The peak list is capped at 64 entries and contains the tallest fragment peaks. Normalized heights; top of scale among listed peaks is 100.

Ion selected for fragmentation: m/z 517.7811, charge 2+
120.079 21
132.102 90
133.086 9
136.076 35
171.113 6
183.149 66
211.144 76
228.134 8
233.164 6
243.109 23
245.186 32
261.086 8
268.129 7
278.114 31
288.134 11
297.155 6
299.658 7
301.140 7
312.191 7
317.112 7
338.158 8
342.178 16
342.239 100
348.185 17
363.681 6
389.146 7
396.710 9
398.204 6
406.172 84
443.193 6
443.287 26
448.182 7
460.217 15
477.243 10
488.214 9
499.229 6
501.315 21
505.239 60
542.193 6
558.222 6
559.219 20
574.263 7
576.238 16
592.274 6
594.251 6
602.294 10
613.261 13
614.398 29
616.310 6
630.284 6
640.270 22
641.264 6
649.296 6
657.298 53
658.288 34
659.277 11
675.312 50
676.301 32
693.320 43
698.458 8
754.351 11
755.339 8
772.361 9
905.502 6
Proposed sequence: YNQVSTPLL
Conf.: confident
PTMs: none
Elemental formula: C47H75N11O15
Precursor mass error: +3.1 ppm
Matched intensity: 62%
Cleavages seen: 7 of 8
Taxon: Homo sapiens
Stretches of unproven order: Y1-N2
Labelled peaks:
342.239 → y(3)
132.102 → y(1)
406.172 → b(3)
211.144 → internal PL
183.149 → internal PL-CO
505.239 → b(4)
675.312 → b(6)-H2O
693.320 → b(6)
136.076 → imm(Y)
245.186 → y(2)
278.114 → b(2)
443.287 → y(4)
243.109 → internal NQ
342.178 → internal NQV
477.243 → a(4)
488.214 → b(4)-NH3
772.361 → b(7)-H2O
228.134 → internal QV
261.086 → b(2)-NH3
574.263 → b(5)-H2O
312.191 → internal TPL
389.146 → b(3)-NH3
592.274 → b(5)

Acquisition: Sample: Homo sapiens. Digestion protocol: none (no protease).